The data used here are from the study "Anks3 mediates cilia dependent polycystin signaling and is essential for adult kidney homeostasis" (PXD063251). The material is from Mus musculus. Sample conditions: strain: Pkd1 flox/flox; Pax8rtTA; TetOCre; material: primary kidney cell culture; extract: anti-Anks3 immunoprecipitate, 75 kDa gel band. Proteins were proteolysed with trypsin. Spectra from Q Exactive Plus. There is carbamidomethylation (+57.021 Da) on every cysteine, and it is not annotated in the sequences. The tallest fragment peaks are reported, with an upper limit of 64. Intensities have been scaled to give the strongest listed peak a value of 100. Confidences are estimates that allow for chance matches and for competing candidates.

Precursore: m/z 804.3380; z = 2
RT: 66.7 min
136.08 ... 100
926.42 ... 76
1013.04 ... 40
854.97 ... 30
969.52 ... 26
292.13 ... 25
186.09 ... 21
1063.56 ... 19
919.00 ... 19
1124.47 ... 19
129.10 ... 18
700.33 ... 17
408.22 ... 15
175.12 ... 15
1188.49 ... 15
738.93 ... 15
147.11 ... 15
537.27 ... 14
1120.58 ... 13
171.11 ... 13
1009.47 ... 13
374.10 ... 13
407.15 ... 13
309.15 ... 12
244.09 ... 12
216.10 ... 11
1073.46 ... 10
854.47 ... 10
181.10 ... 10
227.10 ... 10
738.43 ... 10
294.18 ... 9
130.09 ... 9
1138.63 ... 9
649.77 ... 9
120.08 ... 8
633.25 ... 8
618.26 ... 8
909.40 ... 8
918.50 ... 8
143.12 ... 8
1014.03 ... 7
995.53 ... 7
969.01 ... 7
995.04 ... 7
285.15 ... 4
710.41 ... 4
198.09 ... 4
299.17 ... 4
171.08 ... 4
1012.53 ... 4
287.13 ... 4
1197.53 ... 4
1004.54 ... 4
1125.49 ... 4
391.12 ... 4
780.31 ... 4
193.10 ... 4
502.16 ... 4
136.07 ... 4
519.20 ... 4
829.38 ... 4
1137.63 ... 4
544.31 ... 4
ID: AGYQDM[+15.9949]PEYENFK
Certainty: firm, 99%
Modifications: oxidation on M6 | Calculated mass: 1606.6610 Da | Error: +0.3 ppm | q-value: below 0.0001 | Protein match: Protein transport protein Sec23B (Sec23b, Q9D662) | Species: Mus musculus | Precursor neutral mass: 1606.661 Da | Order not fixed by the main ion series: A1-Y3, P7-E8
Marked peaks: 120.08 is immonium F; 129.10 is y1-H2O; 130.09 is y1-NH3; 136.08 is immonium Y; 147.11 is y1; 292.13 is b3; 294.18 is y2; 391.12 is int QDM[+15.9949]; 407.15 is int YQD; 408.22 is y3; 537.27 is y4; 633.25 is int PEYEN; 649.77 is y10-H2O++; 700.33 is y5; 909.40 is y7-NH3; 926.42 is y7; 1009.47 is y8-CH4SO; 1073.46 is y8; 1188.49 is y9